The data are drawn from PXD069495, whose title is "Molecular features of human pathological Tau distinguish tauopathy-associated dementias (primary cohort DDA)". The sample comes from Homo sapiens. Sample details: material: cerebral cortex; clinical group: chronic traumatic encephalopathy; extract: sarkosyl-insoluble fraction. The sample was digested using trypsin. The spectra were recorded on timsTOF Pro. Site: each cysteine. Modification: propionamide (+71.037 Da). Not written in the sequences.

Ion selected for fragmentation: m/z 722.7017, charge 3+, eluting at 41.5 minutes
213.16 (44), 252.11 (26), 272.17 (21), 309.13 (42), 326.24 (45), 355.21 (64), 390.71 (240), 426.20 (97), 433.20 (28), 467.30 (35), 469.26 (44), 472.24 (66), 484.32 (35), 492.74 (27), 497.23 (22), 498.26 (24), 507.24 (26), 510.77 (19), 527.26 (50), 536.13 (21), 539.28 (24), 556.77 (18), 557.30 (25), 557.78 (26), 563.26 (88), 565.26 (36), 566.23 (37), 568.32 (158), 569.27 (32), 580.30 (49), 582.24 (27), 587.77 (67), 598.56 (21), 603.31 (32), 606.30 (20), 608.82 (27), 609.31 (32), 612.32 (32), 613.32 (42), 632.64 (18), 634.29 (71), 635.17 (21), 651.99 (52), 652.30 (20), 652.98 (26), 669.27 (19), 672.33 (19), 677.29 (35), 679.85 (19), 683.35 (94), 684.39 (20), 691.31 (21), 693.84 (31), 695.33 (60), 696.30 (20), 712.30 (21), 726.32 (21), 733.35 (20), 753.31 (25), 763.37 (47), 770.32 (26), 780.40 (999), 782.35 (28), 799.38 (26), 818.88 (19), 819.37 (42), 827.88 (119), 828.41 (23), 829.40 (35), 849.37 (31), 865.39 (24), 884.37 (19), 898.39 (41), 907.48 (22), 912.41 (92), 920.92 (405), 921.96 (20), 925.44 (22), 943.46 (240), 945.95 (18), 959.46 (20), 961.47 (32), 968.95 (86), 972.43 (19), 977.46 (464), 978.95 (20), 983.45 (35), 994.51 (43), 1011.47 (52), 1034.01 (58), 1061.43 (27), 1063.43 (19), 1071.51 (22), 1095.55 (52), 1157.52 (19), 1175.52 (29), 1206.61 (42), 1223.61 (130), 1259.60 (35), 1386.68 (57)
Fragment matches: 355.21 -> y3 +HAK, 469.26 -> y4 +N, 568.32 -> y5 +V, 683.35 -> y6 +D, 780.40 -> y7 +P, 390.71 -> y7++, 943.46 -> y8 +Y, 1071.51 -> y9 +Q, 1259.60 -> y11 +ST, 799.38 -> y14++ +NHS, 827.88 -> y15++ +G, 920.92 -> y16++ +W, 977.46 -> y17++ +I, 1034.01 -> y18++ +I, 213.16 -> b2 +VI, 326.24 -> b3 +I, 907.48 -> b8, 994.51 -> b9 +S, 1095.55 -> b10 +T, 1223.61 -> b11 +Q, 612.32 -> b11++, 1386.68 -> b12 +Y, 693.84 -> b12++, 763.37 -> y7-NH3, 925.44 -> y8-H2O, 527.26 -> y9-H2O++, 818.88 -> y15-H2O++, 819.37 -> y15-NH3++, 912.41 -> y16-NH3++, 968.95 -> y17-NH3++, 539.28 -> b10-H2O++, 1206.61 -> b11-NH3, 603.31 -> b11-H2O++, 733.35 -> b13-H2O++, 309.13 -> internal GNH, 426.20 -> internal PDVN, 563.26 -> internal PDVNH, 634.29 -> internal PDVNHA
Putative peptide: VIIWGNHSSTQYPDVNHAK [99%]
Modifications: none | Formula: C97H144N28O29 | Calculated mass: 2165.0654 Da | Error: +8.2 ppm | Intensity explained: 70% | Bond coverage: 14 of 18 | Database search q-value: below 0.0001 | From protein: Malate dehydrogenase, cytoplasmic (MDH1, P40925) | Residues: 181-199 | Precursor neutral mass: 2165.083 Da | Stretches of unproven order: N6-S8, H17-K19